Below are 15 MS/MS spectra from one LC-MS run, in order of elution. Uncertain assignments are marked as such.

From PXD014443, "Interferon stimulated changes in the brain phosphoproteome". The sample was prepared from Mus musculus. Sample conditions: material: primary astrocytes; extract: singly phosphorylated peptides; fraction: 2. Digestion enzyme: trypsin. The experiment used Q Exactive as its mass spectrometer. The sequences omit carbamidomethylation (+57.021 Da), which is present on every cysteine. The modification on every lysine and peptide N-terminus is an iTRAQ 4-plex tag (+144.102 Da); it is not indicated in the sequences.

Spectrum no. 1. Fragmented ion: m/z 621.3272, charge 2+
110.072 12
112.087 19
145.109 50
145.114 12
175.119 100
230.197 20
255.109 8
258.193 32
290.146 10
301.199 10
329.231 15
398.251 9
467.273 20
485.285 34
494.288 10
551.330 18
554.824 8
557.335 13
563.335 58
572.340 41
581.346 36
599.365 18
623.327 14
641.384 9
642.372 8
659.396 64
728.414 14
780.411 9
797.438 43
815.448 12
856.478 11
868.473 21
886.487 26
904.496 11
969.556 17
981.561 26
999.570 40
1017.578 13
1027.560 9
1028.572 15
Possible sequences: {"LASS[Phospho]PKDR": 0.95}
Share of listed intensity explained: 52% | Backbone bonds with an ion: 5 of 7 | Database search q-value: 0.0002 | Source protein: Ribosome-binding protein 1 (Rrbp1, Q99PL5)
Explained peaks: 112.087 -> Imm-R-NH3 | 145.109 -> cleaved tag | 175.119 -> y1 | 230.197 -> a1 | 258.193 -> b1 | 290.146 -> y2 | 329.231 -> b2 | 398.251 -> b3-H2O | 485.285 -> b4-H3PO4 | 572.340 -> precursor-H3PO4^2 | 641.384 -> y4-H2O | 642.372 -> y4-NH3 | 659.396 -> y4 | 728.414 -> y5-H3PO4 | 815.448 -> y6-H3PO4 | 886.487 -> y7-H3PO4 | 969.556 -> b7-H3PO4

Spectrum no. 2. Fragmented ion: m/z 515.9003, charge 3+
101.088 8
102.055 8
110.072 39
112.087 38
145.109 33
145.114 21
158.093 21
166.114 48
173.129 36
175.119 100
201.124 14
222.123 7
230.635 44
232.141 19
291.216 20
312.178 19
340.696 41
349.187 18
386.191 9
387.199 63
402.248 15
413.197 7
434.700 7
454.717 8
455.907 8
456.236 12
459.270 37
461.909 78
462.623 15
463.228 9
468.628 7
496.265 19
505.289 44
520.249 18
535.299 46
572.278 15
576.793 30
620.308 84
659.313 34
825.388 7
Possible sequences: {"SLGGM[Oxidation]S[Phospho]PSEERR": 0.99}
Share of listed intensity explained: 43% | Backbone bonds with an ion: 7 of 11 | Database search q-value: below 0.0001 | Source protein: Unconventional myosin-IXa (Myo9a, Q8C170)
Explained peaks: 102.055 -> Imm-E | 112.087 -> Imm-R-NH3 | 145.109 -> cleaved tag | 158.093 -> y1-NH3 | 166.114 -> y2^2 | 175.119 -> y1 | 222.123 -> y3-NH3^2 | 230.635 -> y3^2 | 232.141 -> b1 | 387.199 -> y6^2 | 402.248 -> b3 | 459.270 -> b4 | 572.278 -> y4-NH3 | 659.313 -> y5-NH3

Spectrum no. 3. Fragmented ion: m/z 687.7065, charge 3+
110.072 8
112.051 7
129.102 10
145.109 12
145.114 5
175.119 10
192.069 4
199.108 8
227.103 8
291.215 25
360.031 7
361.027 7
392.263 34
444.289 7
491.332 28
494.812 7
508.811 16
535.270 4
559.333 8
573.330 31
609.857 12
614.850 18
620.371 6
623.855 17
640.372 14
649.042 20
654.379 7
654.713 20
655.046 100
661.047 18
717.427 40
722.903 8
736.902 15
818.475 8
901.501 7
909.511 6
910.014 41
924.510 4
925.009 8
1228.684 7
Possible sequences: {"KES[Phospho]KEETPEVTK": 0.99}
Share of listed intensity explained: 57% | Backbone bonds with an ion: 6 of 11 | Source protein: Microtubule-associated protein 1B (Map1b, P14873)
Explained peaks: 145.109 -> cleaved tag | 199.108 -> int TP | 227.103 -> int PE | 291.215 -> y1 | 392.263 -> y2 | 444.289 -> b4-H3PO4^2 | 491.332 -> y3 | 508.811 -> b5-H3PO4^2 | 573.330 -> b6-H3PO4^2 | 620.371 -> y4 | 623.855 -> b7-H3PO4^2 | 655.046 -> precursor-H3PO4^3 | 717.427 -> y5 | 736.902 -> b9-H3PO4^2 | 818.475 -> y6

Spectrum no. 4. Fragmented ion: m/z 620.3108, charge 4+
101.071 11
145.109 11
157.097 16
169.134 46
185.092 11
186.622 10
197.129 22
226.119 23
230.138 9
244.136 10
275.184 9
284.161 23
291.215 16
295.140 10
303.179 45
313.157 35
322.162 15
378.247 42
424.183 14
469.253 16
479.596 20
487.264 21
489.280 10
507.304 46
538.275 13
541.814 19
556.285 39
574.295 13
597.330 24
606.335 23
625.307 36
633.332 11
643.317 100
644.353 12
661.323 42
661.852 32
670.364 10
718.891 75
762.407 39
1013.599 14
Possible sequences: {"GTPSSSPVSPQES[Phospho]PKHESK": 0.99}
Share of listed intensity explained: 77% | Backbone bonds with an ion: 8 of 18 | Source protein: Sorbin and SH3 domain-containing protein 1 (Sorbs1, Q62417)
Explained peaks: 101.071 -> Imm-Q | 145.109 -> cleaved tag | 157.097 -> int PS-CO | 169.134 -> int PV-CO | 185.092 -> int PS | 197.129 -> int PV | 226.119 -> int PQ | 275.184 -> a2 | 284.161 -> int SPV | 291.215 -> y1 | 303.179 -> b2 | 378.247 -> y2 | 469.253 -> b4-H2O | 487.264 -> b4 | 489.280 -> y3-H2O | 507.304 -> y6^2 | 541.814 -> y7-H3PO4^2 | 556.285 -> b5-H2O | 574.295 -> b5 | 606.335 -> y8-H3PO4^2 | 633.332 -> a6 | 643.317 -> b6-H2O | 644.353 -> y4 | 661.323 -> b6 | 670.364 -> y9-H3PO4^2 | 718.891 -> y10-H3PO4^2 | 762.407 -> y11-H3PO4^2 | 1013.599 -> y6

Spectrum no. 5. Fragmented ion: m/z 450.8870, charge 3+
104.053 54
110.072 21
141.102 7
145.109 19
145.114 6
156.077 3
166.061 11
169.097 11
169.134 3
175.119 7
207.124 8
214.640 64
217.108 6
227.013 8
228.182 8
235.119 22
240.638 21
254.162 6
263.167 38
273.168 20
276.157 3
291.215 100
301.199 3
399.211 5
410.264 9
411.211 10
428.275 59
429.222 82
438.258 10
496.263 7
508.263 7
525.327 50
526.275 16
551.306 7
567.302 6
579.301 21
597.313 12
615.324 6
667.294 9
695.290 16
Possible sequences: {"QSS[Phospho]PAMPHK": 0.70, "QS[Phospho]SPAMPHK": 0.30}
Same sequence; the site is what is uncertain.
Source protein: Traf2 and NCK-interacting protein kinase (Tnik, P83510)
Explained peaks, assuming the first: 104.053 -> Imm-M | 110.072 -> Imm-H | 141.102 -> int PA-CO | 145.109 -> cleaved tag | 169.097 -> int PA | 207.124 -> int PH-CO | 214.640 -> y2^2 | 235.119 -> int PH | 263.167 -> y3^2 | 273.168 -> b1 | 291.215 -> y1 | 410.264 -> y2-H2O | 428.275 -> y2 | 429.222 -> b3-H3PO4 | 525.327 -> y3 | 526.275 -> b4-H3PO4 | 597.313 -> b5-H3PO4 | 667.294 -> a5 | 695.290 -> b5

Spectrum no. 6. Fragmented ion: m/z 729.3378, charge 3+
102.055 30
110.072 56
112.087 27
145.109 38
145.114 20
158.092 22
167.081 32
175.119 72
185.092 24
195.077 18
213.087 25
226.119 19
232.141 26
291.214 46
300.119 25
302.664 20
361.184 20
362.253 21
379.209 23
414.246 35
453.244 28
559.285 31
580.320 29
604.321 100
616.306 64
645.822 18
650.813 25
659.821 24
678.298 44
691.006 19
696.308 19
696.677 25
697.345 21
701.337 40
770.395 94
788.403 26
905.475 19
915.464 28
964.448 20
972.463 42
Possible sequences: {"SEIRESSPSNSPS[Phospho]PQGFR": 0.70, "SEIRESSPSNS[Phospho]PSPQGFR": 0.20}
Same sequence; the site is what is uncertain.
Source protein: Rab11 family-interacting protein 1 (Rab11fip1, Q9D620)
Explained peaks, assuming the first: 102.055 -> Imm-E | 112.087 -> Imm-R-NH3 | 145.109 -> cleaved tag | 158.092 -> y1-NH3 | 167.081 -> int SP-H2O | 175.119 -> y1 | 185.092 -> int SP | 226.119 -> int PQ | 232.141 -> b1 | 302.664 -> y5^2 | 361.184 -> b2 | 379.209 -> y3 | 559.285 -> b9^2 | 604.321 -> y5 | 616.306 -> b10^2 | 650.813 -> b11-H2O^2 | 659.821 -> b11^2 | 696.677 -> precursor-H3PO4^3 | 770.395 -> y7-H3PO4 | 915.464 -> b7-H2O

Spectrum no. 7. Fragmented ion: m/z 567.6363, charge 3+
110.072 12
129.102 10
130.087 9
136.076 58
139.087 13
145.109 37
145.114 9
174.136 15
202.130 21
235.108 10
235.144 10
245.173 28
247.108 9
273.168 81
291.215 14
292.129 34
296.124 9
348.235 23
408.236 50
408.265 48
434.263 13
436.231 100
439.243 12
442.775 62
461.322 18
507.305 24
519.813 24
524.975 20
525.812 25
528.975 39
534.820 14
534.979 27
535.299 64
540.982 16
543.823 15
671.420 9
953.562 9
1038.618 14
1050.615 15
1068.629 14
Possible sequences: {"GAYVPSS[Phospho]PTRLGK": 0.95}
Share of listed intensity explained: 69% | Backbone bonds with an ion: 8 of 12 | Source protein: WD repeat domain phosphoinositide-interacting protein 2 (Wipi2, Q80W47)
Explained peaks: 136.076 -> Imm-Y | 145.109 -> cleaved tag | 174.136 -> a1 | 202.130 -> b1 | 235.108 -> int AY | 245.173 -> a2 | 273.168 -> b2 | 291.215 -> y1 | 348.235 -> y2 | 408.236 -> a3 | 408.265 -> y6^2 | 436.231 -> b3 | 442.775 -> y7-H3PO4^2 | 461.322 -> y3 | 507.305 -> a4 | 534.820 -> y9-H3PO4^2 | 534.979 -> precursor-H3PO4^3 | 535.299 -> b4 | 1068.629 -> y9-H3PO4

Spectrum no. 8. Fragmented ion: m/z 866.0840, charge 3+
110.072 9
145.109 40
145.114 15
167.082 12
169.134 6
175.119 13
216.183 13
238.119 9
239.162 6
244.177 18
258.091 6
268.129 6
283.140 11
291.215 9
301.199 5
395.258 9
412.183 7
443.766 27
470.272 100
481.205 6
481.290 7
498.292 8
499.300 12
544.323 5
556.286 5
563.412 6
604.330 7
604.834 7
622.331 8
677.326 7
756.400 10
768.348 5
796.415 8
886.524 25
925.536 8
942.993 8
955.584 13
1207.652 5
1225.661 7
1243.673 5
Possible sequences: {"VPSAPGQES[Phospho]PVPDTKST[Phospho]PPTR": 0.60, "VPSAPGQES[Phospho]PVPDTKS[Phospho]TPPTR": 0.15, "VPSAPGQES[Phospho]PVPDT[Phospho]KSTPPTR": 0.10, "something else": 0.15}
Same sequence; the site is what is uncertain.
Source protein: Microtubule-associated protein 1A (Map1a, Q9QYR6)
Explained peaks, assuming the first: 145.109 -> cleaved tag | 175.119 -> y1 | 216.183 -> a1 | 244.177 -> b1 | 283.140 -> int PGQ | 412.183 -> int PGQE | 470.272 -> y4 | 481.290 -> b4-H2O | 499.300 -> b4 | 556.286 -> y8^2 | 1225.661 -> y10-H3PO4

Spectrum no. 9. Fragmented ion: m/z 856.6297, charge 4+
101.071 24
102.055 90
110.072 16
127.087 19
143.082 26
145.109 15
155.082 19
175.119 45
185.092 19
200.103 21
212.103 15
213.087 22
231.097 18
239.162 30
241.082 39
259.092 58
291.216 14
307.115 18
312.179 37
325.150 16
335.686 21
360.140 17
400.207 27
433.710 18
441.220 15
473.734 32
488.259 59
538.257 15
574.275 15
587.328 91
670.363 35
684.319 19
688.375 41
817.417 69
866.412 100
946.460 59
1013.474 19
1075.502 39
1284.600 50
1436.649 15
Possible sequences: {"QSQVTEEEAAAAQTEGPST[Phospho]PSSFPAQEEHR": 0.80, "something else": 0.20}
Explained peaks: 101.071 -> Imm-Q | 102.055 -> Imm-E | 110.072 -> Imm-H | 127.087 -> int GP-CO | 143.082 -> int AA | 145.109 -> cleaved tag | 155.082 -> int GP | 175.119 -> y1 | 185.092 -> int PS | 200.103 -> int AQ | 213.087 -> int TE-H2O | 231.097 -> int TE | 241.082 -> int EE-H2O | 259.092 -> int EE | 312.179 -> y2 | 360.140 -> int TEE | 433.710 -> y7^2 | 441.220 -> y3 | 488.259 -> b3 | 587.328 -> b4 | 670.363 -> b5-H2O | 684.319 -> y12-H3PO4^2 | 688.375 -> b5 | 817.417 -> b6 | 866.412 -> y7 | 946.460 -> b7 | 1013.474 -> y8 | 1075.502 -> b8 | 1284.600 -> y11

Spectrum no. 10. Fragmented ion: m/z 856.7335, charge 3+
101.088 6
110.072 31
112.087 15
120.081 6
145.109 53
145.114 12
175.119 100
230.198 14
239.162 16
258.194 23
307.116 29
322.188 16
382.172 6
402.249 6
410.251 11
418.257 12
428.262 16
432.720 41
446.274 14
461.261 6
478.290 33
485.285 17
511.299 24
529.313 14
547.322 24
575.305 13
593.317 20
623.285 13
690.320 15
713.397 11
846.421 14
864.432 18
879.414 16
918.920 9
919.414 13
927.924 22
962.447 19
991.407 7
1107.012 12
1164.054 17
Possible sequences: {"LSTTPS[Phospho]PTNSLHEDGVDDFRR": 0.90}
Share of listed intensity explained: 66% | Backbone bonds with an ion: 9 of 20 | Source protein: TOX high mobility group box family member 4 (Tox4, Q8BU11)
Explained peaks: 110.072 -> Imm-H | 112.087 -> Imm-R-NH3 | 120.081 -> Imm-F | 145.109 -> cleaved tag | 175.119 -> y1 | 230.198 -> a1 | 258.194 -> b1 | 428.262 -> b3-H2O | 432.720 -> y7^2 | 446.274 -> b3 | 461.261 -> y3-NH3 | 478.290 -> y3 | 529.313 -> b4-H2O | 547.322 -> b4 | 575.305 -> y4-H2O | 593.317 -> y4 | 623.285 -> y10^2 | 713.397 -> b6-H3PO4 | 846.421 -> y7-H2O | 864.432 -> y7 | 879.414 -> y15^2 | 1107.012 -> y20-H3PO4^2

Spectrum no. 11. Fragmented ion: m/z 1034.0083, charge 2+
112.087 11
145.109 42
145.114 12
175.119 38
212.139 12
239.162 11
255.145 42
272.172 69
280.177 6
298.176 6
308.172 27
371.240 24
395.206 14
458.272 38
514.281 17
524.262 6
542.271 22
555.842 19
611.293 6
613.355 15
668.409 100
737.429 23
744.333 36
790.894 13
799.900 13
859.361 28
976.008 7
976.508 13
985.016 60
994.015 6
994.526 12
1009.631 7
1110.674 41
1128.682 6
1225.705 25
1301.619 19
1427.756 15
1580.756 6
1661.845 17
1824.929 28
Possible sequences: {"YSFSDDTKS[Phospho]PLSVPR": 0.98}
Share of listed intensity explained: 84% | Backbone bonds with an ion: 10 of 14 | Source protein: Sorbin and SH3 domain-containing protein 1 (Sorbs1, Q62417)
Explained peaks: 112.087 -> Imm-R-NH3 | 145.109 -> cleaved tag | 175.119 -> y1 | 255.145 -> y2-NH3 | 272.172 -> y2 | 280.177 -> a1 | 298.176 -> int PLS | 308.172 -> b1 | 371.240 -> y3 | 395.206 -> b2 | 458.272 -> y4 | 514.281 -> a3 | 524.262 -> b3-H2O | 542.271 -> b3 | 555.842 -> y9-H3PO4^2 | 611.293 -> b4-H2O | 613.355 -> y10-H3PO4^2 | 668.409 -> y6 | 737.429 -> y7-H3PO4 | 744.333 -> b5 | 799.900 -> b12-H3PO4^2 | 859.361 -> b6 | 985.016 -> precursor-H3PO4^2 | 1009.631 -> y8-H3PO4 | 1110.674 -> y9-H3PO4 | 1225.705 -> y10-H3PO4 | 1301.619 -> b9-H3PO4 | 1427.756 -> y12-H3PO4

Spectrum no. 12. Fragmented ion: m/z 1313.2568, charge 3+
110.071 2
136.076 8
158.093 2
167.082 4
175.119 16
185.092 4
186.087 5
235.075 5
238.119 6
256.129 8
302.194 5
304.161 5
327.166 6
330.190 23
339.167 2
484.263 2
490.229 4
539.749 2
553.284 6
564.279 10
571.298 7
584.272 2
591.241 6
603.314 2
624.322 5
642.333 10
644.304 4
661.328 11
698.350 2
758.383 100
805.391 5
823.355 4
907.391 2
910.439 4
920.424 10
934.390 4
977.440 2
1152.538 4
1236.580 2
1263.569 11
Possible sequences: {"GQPGSAYDGTGQPSAAYLSM[Oxidation]SQGAVANANST[Phospho]PPPYER": 0.30, "GQPGSAYDGTGQPSAAYLSM[Oxidation]SQGAVANANS[Phospho]TPPPYER": 0.15, "GQPGSAYDGTGQPSAAYLSM[Oxidation]S[Phospho]QGAVANANSTPPPYER": 0.10, "GQPGSAYDGTGQPSAAYLS[Phospho]M[Oxidation]SQGAVANANSTPPPYER": 0.10, "something else": 0.35}
Same sequence; the site is what is uncertain.
Explained peaks, assuming the first: 136.076 -> Imm-Y | 158.093 -> y1-NH3 | 167.082 -> int PS-H2O | 175.119 -> y1 | 185.092 -> int PS | 186.087 -> int GQ | 235.075 -> int SM[Oxidation] | 238.119 -> int PSA-H2O | 256.129 -> int PSA | 302.194 -> a2 | 304.161 -> y2 | 327.166 -> int PSAA | 330.190 -> b2 | 484.263 -> b4 | 490.229 -> int PSAAY | 553.284 -> b5-H2O | 564.279 -> y4 | 571.298 -> b5 | 584.272 -> int PPPYE | 591.241 -> int PGSAYD | 603.314 -> int PSAAYL | 624.322 -> b6-H2O | 642.333 -> b6 | 644.304 -> y5-NH3 | 661.328 -> y5 | 758.383 -> y6 | 805.391 -> b7 | 920.424 -> b8 | 977.440 -> b9 | 1263.569 -> b12

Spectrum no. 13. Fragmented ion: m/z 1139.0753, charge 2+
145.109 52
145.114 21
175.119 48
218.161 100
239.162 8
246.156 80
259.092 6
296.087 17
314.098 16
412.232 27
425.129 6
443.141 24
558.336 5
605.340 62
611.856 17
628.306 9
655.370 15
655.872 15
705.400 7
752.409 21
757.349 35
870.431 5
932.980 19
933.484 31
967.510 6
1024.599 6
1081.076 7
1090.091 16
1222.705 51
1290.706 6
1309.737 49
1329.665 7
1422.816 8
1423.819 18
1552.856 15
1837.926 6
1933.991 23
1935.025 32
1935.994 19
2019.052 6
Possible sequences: {"TPS[Phospho]SEEISPTKFPGLYR": 0.70, "TPSS[Phospho]EEISPTKFPGLYR": 0.30}
Same sequence; the site is what is uncertain.
Source protein: RalA-binding protein 1 (Ralbp1, Q62172)
Explained peaks, assuming the first: 145.109 -> cleaved tag | 175.119 -> y1 | 218.161 -> a1 | 246.156 -> b1 | 259.092 -> int EE | 412.232 -> b3-H3PO4 | 558.336 -> int SPTK | 605.340 -> y5 | 611.856 -> y9^2 | 628.306 -> b5-H3PO4 | 655.370 -> y10^2 | 655.872 -> y10^2 M+1 | 752.409 -> y6 | 757.349 -> b6-H3PO4 | 870.431 -> b7-H3PO4 | 967.510 -> y16-H3PO4^2 | 1024.599 -> y7 | 1090.091 -> precursor-H3PO4^2 | 1222.705 -> y9 | 1309.737 -> y10 | 1422.816 -> y11 | 1933.991 -> y16-H3PO4

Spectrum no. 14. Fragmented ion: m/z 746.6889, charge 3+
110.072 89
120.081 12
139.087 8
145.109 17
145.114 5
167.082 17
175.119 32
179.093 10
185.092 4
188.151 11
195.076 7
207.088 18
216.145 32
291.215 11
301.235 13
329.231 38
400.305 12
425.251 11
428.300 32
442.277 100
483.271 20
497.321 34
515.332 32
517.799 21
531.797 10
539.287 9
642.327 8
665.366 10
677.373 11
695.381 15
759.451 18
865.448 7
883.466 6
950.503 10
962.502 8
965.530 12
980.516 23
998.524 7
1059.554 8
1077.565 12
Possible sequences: {"AIVSPFHS[Phospho]PPSTPSS[Phospho]PGIR": 0.90, "AIVSPFHS[Phospho]PPSTPS[Phospho]SPGIR": 0.05}
Same sequence; the site is what is uncertain.
Share of listed intensity explained: 80% | Backbone bonds with an ion: 7 of 18 | Source protein: CapZ-interacting protein (Rcsd1, Q3UZA1)
Explained peaks, assuming the first: 110.072 -> Imm-H | 120.081 -> Imm-F | 145.109 -> cleaved tag | 167.082 -> int SP-H2O | 175.119 -> y1 | 185.092 -> int SP | 188.151 -> a1 | 216.145 -> b1 | 301.235 -> a2 | 329.231 -> b2 | 400.305 -> a3 | 425.251 -> y4-NH3 | 428.300 -> b3 | 442.277 -> y4 | 483.271 -> b8-H3PO4^2 | 497.321 -> b4-H2O | 515.332 -> b4 | 531.797 -> b9-H3PO4^2 | 539.287 -> y11-H3PO4^2 | 695.381 -> y7-H3PO4 | 759.451 -> b6 | 883.466 -> y9-H3PO4 | 965.530 -> b8-H3PO4 | 980.516 -> y10-H3PO4 | 1077.565 -> y11-H3PO4

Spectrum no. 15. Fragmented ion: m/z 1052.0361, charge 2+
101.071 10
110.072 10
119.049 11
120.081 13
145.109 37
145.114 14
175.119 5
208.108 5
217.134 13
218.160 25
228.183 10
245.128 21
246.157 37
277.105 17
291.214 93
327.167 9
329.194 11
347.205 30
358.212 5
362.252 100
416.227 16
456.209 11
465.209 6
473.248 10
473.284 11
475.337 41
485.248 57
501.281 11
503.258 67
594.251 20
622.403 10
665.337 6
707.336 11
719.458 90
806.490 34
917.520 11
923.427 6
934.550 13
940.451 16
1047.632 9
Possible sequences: {"TTSS[Phospho]PTQELQSPFLAK": 0.70, "TTS[Phospho]SPTQELQSPFLAK": 0.30}
Same sequence; the site is what is uncertain.
Explained peaks, assuming the first: 101.071 -> Imm-Q | 120.081 -> Imm-F | 145.109 -> cleaved tag | 217.134 -> int PF-CO | 218.160 -> a1 | 245.128 -> int PF | 246.157 -> b1 | 291.214 -> y1 | 327.167 -> int PTQ | 329.194 -> b2-H2O | 347.205 -> b2 | 358.212 -> int PFL | 362.252 -> y2 | 416.227 -> b3-H2O | 456.209 -> int PTQE | 475.337 -> y3 | 503.258 -> b4-H3PO4 | 622.403 -> y4 | 719.458 -> y5 | 806.490 -> y6 | 917.520 -> y7-NH3 | 934.550 -> y7 | 1047.632 -> y8